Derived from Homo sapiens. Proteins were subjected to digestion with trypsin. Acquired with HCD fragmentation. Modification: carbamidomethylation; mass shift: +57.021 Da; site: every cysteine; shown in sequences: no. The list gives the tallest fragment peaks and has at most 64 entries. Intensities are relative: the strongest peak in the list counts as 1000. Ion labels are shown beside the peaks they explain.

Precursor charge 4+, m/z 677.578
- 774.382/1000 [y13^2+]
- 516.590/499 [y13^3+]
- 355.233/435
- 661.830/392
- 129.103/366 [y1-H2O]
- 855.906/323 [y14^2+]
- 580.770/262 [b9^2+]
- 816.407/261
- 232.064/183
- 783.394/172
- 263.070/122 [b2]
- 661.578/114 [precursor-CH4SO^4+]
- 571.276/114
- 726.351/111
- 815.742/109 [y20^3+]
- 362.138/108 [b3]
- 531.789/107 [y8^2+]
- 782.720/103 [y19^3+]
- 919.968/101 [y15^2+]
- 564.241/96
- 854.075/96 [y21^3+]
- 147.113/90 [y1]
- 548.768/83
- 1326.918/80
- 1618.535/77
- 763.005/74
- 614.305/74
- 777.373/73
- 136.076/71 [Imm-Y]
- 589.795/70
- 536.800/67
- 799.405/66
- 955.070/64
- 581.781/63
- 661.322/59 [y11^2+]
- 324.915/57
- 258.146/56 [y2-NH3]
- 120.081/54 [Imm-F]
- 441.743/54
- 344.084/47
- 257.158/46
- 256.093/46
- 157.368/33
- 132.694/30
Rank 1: M(ox)DVTDKYKYPEGSDQERQVFQK (90%)
Backbone bonds with an ion: 9 of 21